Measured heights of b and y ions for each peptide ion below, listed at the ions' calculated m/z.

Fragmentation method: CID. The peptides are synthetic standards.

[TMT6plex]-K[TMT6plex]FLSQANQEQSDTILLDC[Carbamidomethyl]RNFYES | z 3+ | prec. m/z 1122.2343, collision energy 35
#1 367.752[1] "b2^2+"
#2 424.294[2] "b3^2+"
#3 467.810[3] "b4^2+"
#4 531.839[8] "b5^2+"
#5 545.224[2] "y4"
#6 567.358[3] "b6^2+"
#7 587.428[15] "b1"
#8 624.379[9] "b7^2+"
#9 659.267[2] "y5"
#10 688.409[19] "b8^2+"
#11 715.343[2] "y11^2+"
#12 734.497[5] "b2"
#13 752.930[32] "b9^2+"
#14 815.368[26] "y6"
#15 816.959[67] "b10^2+"
#16 823.380[1] "y13^2+"
#17 847.581[9] "b3"
#18 860.475[14] "b11^2+"
#19 917.989[88] "b12^2+"
#20 930.925[6] "y15^2+"
#21 934.613[10] "b4"
#22 968.512[29] "b13^2+"
#23 975.399[66] "y7"
#24 995.447[3] "y16^2+"
#25 1025.054[58] "b14^2+"
#26 1059.476[8] "y17^2+"
#27 1062.671[12] "b5"
#28 1081.597[100] "b15^2+"
#29 1090.426[66] "y8"
#30 1133.708[8] "b6"
#31 1138.139[14] "b16^2+"
#32 1152.016[1] "y19^2+"
#33 1195.652[63] "b17^2+"
#34 1203.510[31] "y9"
#35 1247.751[9] "b7"
#36 1275.667[4] "b18^2+"
#37 1316.594[43] "y10"
#38 1353.718[8] "b19^2+"
#39 1375.810[7] "b8"
#40 1389.637[1] "y23^2+"
#41 1410.739[7] "b20^2+"
#42 1429.678[8] "y11"
#43 1484.274[14] "b21^2+"
#44 1504.852[7] "b9"
#45 1530.726[15] "y12"
#46 1565.805[8] "b22^2+"
#47 1632.911[3] "b10"
#48 1645.753[5] "y13"
#49 1732.785[8] "y14"
#50 1834.970[2] "b12"
#51 1860.843[3] "y15"
#52 1989.886[2] "y16"

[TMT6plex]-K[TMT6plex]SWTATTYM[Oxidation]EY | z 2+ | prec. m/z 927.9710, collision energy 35
#1 311.124[2] "y2"
#2 458.159[7] "y3"
#3 516.816[9] "b5^2+"
#4 567.340[18] "b6^2+"
#5 587.428[13] "b1"
#6 617.863[38] "b7^2+"
#7 621.222[4] "y4"
#8 674.460[5] "b2"
#9 699.395[60] "b8^2+"
#10 722.270[2] "y5"
#11 772.913[43] "b9^2+"
#12 823.318[13] "y6"
#13 837.434[100] "b10^2+"
#14 860.539[9] "b3"
#15 894.355[3] "y7"
#16 961.587[13] "b4"
#17 995.403[2] "y8"
#18 1032.624[21] "b5"
#19 1133.672[23] "b6"
#20 1181.482[1] "y9"
#21 1234.720[17] "b7"
#22 1268.514[2] "y10"
#23 1397.783[15] "b8"
#24 1544.818[2] "b9"

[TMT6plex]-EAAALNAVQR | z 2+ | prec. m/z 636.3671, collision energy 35
#1 303.178[5] "y2"
#2 359.213[56] "b1"
#3 386.227[1] "y7^2+"
#4 402.246[14] "y3"
#5 430.250[34] "b2"
#6 473.283[19] "y4"
#7 501.287[48] "b3"
#8 572.324[74] "b4"
#9 587.326[20] "y5"
#10 685.408[44] "b5"
#11 700.410[24] "y6"
#12 771.447[49] "y7"
#13 799.451[44] "b6"
#14 842.484[56] "y8"
#15 870.488[66] "b7"
#16 913.521[100] "y9"
#17 969.557[61] "b8"
#18 1097.615[33] "b9"

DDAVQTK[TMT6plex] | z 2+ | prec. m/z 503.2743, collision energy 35
#1 231.061[2] "b2"
#2 302.098[29] "b3"
#3 352.729[10] "y4^2+"
#4 376.276[31] "y1"
#5 388.247[7] "y5^2+"
#6 401.167[66] "b4"
#7 445.761[2] "y6^2+"
#8 477.323[50] "y2"
#9 529.225[17] "b5"
#10 605.382[100] "y3"
#11 630.273[17] "b6"
#12 704.450[7] "y4"
#13 775.488[5] "y5"

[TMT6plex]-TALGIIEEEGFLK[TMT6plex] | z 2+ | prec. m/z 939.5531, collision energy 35
#1 331.218[21] "b1"
#2 376.276[39] "y1"
#3 402.255[38] "b2"
#4 489.360[27] "y2"
#5 515.339[48] "b3"
#6 572.361[73] "b4"
#7 636.428[15] "y3"
#8 685.445[86] "b5"
#9 693.450[74] "y4"
#10 798.529[59] "b6"
#11 822.492[45] "y5"
#12 927.571[25] "b7"
#13 951.535[36] "y6"
#14 1056.614[36] "b8"
#15 1080.578[64] "y7"
#16 1185.656[49] "b9"
#17 1193.661[100] "y8"
#18 1242.678[16] "b10"
#19 1306.746[20] "y9"
#20 1363.767[82] "y10"
#21 1389.746[28] "b11"
#22 1476.851[28] "y11"
#23 1502.830[32] "b12"
#24 1547.888[22] "y12"

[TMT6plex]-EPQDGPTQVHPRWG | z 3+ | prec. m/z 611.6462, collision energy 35
#1 209.614[1] "y3^2+"
#2 326.669[15] "y5^2+"
#3 359.213[12] "b1"
#4 376.204[2] "y6^2+"
#5 418.220[4] "y3"
#6 440.233[3] "y7^2+"
#7 456.266[3] "b2"
#8 490.757[5] "y8^2+"
#9 515.273[73] "y4"
#10 539.283[14] "y9^2+"
#11 567.794[100] "y10^2+"
#12 584.324[24] "b3"
#13 625.307[1] "y11^2+"
#14 652.331[40] "y5"
#15 659.833[41] "b10^2+"
#16 689.337[2] "y12^2+"
#17 699.351[66] "b4"
#18 708.359[4] "b11^2+"
#19 737.863[9] "y13^2+"
#20 751.400[18] "y6"
#21 756.373[23] "b5"
#22 786.410[8] "b12^2+"
#23 853.425[1] "b6"
#24 879.458[7] "y7"
#25 954.473[3] "b7"
#26 980.506[3] "y8"
#27 1077.559[1] "y9"
#28 1082.532[5] "b8"
#29 1181.600[10] "b9"

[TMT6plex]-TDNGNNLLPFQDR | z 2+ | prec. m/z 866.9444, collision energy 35
#1 331.218[5] "b1"
#2 388.208[2] "y6^2+"
#3 418.204[3] "y3"
#4 446.245[43] "b2"
#5 560.288[11] "b3"
#6 565.273[3] "y4"
#7 587.304[2] "y10^2+"
#8 617.309[3] "b4"
#9 644.326[6] "y11^2+"
#10 662.326[85] "y5"
#11 731.352[10] "b5"
#12 775.410[17] "y6"
#13 845.395[39] "b6"
#14 888.494[9] "y7"
#15 958.479[38] "b7"
#16 1002.537[8] "y8"
#17 1071.563[100] "b8"
#18 1116.580[4] "y9"
#19 1168.616[1] "b9"
#20 1173.601[10] "y10"
#21 1287.644[49] "y11"
#22 1315.684[3] "b10"
#23 1402.671[8] "y12"
#24 1443.743[3] "b11"
#25 1558.770[31] "b12"

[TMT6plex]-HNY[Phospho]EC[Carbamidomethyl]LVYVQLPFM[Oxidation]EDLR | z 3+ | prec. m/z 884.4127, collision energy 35
#1 288.203[3] "y2"
#2 462.218[3] "y7^2+"
#3 507.191[6] "b5^2+"
#4 518.760[5] "y8^2+"
#5 532.273[1] "y4"
#6 563.733[14] "b6^2+"
#7 582.790[2] "y9^2+"
#8 613.267[24] "b7^2+"
#9 632.324[3] "y10^2+"
#10 679.308[2] "y5"
#11 694.799[48] "b8^2+"
#12 713.855[2] "y11^2+"
#13 724.302[1] "b3"
#14 744.333[32] "b9^2+"
#15 763.390[1] "y12^2+"
#16 808.362[67] "b10^2+"
#17 819.932[3] "y13^2+"
#18 826.376[4] "y6"
#19 853.344[13] "b4"
#20 864.905[100] "b11^2+"
#21 913.431[1] "b12^2+"
#22 923.429[82] "y7"
#23 1013.375[1] "b5"
#24 1036.513[21] "y8"
#25 1060.483[4] "b14^2+"
#26 1125.004[1] "b15^2+"
#27 1126.459[3] "b6"
#28 1164.572[14] "y9"
#29 1182.518[3] "b16^2+"
#30 1225.527[11] "b7"
#31 1239.060[2] "b17^2+"
#32 1263.640[4] "y10"
#33 1388.591[2] "b8"
#34 1426.703[3] "y11"
#35 1487.659[2] "b9"

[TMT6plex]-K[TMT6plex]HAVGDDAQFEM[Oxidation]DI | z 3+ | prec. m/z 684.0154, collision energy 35
#1 247.129[5] "y2"
#2 362.747[3] "b2^2+"
#3 394.164[12] "y3"
#4 398.266[3] "b3^2+"
#5 447.800[5] "b4^2+"
#6 476.311[2] "b5^2+"
#7 523.207[5] "y4"
#8 533.824[14] "b6^2+"
#9 591.338[21] "b7^2+"
#10 626.856[26] "b8^2+"
#11 670.275[12] "y5"
#12 690.885[48] "b9^2+"
#13 764.420[67] "b10^2+"
#14 798.334[3] "y6"
#15 828.941[100] "b11^2+"
#16 869.371[3] "y7"
#17 902.459[41] "b12^2+"
#18 959.972[19] "b13^2+"

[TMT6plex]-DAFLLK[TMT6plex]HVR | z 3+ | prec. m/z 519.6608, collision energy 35
#1 175.119[23] "y1"
#2 274.187[5] "y2"
#3 345.197[17] "b1"
#4 384.756[5] "y4^2+"
#5 411.246[9] "y3"
#6 416.234[6] "b2"
#7 441.298[6] "y5^2+"
#8 497.840[64] "y6^2+"
#9 563.303[13] "b3"
#10 571.374[7] "y7^2+"
#11 573.868[88] "b6^2+"
#12 606.893[64] "y8^2+"
#13 642.397[100] "b7^2+"
#14 676.387[16] "b4"
#15 691.932[76] "b8^2+"
#16 768.504[3] "y4"
#17 789.471[5] "b5"
#18 881.588[4] "y5"
#19 994.672[1] "y6"

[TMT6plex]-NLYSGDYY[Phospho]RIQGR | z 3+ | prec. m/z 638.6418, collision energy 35
#1 232.140[7] "y2"
#2 315.196[4] "y5^2+"
#3 344.213[9] "b1"
#4 360.199[9] "y3"
#5 436.711[3] "y6^2+"
#6 457.297[17] "b2"
#7 473.283[10] "y4"
#8 518.242[89] "y7^2+"
#9 575.756[5] "y8^2+"
#10 604.266[7] "y9^2+"
#11 620.361[19] "b3"
#12 629.384[3] "y5"
#13 647.782[4] "y10^2+"
#14 707.393[10] "b4"
#15 721.321[22] "b9^2+"
#16 729.314[9] "y11^2+"
#17 764.414[9] "b5"
#18 777.863[7] "b10^2+"
#19 785.856[9] "y12^2+"
#20 841.893[30] "b11^2+"
#21 870.403[14] "b12^2+"
#22 872.414[6] "y6"
#23 879.441[100] "b6"
#24 1035.477[2] "y7"
#25 1042.504[4] "b7"
#26 1285.534[1] "b8"

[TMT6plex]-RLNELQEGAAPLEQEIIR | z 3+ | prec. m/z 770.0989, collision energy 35
#1 288.203[2] "y2"
#2 371.724[4] "b4^2+"
#3 401.287[3] "y3"
#4 428.266[3] "b5^2+"
#5 492.295[18] "b6^2+"
#6 499.355[22] "b2"
#7 530.330[3] "y4"
#8 534.806[5] "y9^2+"
#9 556.817[24] "b7^2+"
#10 585.327[29] "b8^2+"
#11 598.835[3] "y11^2+"
#12 620.846[72] "b9^2+"
#13 656.365[100] "b10^2+"
#14 658.388[12] "y5"
#15 663.357[1] "y12^2+"
#16 704.891[5] "b11^2+"
#17 727.386[6] "y13^2+"
#18 742.441[5] "b4"
#19 761.433[4] "b12^2+"
#20 787.431[14] "y6"
#21 825.954[11] "b13^2+"
#22 855.525[3] "b5"
#23 889.984[2] "b14^2+"
#24 900.515[8] "y7"
#25 905.471[1] "y16^2+"
#26 954.505[13] "b15^2+"
#27 983.584[4] "b6"
#28 997.568[78] "y8"
#29 1011.047[10] "b16^2+"
#30 1067.589[7] "b17^2+"
#31 1068.605[15] "y9"
#32 1112.626[3] "b7"
#33 1139.642[5] "y10"
#34 1169.648[2] "b8"
#35 1196.663[12] "y11"
#36 1240.685[6] "b9"
#37 1311.722[11] "b10"
#38 1325.706[5] "y12"

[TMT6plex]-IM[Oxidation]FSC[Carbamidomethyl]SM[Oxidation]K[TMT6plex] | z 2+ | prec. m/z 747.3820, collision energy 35
#1 343.254[100] "b1"
#2 376.276[36] "y1"
#3 490.290[43] "b2"
#4 502.741[4] "y6^2+"
#5 523.311[13] "y2"
#6 576.258[4] "y7^2+"
#7 610.343[30] "y3"
#8 637.358[62] "b3"
#9 724.390[34] "b4"
#10 770.374[40] "y4"
#11 857.406[49] "y5"
#12 884.421[15] "b5"
#13 971.453[26] "b6"
#14 1004.474[60] "y6"
#15 1118.488[17] "b7"
#16 1151.510[72] "y7"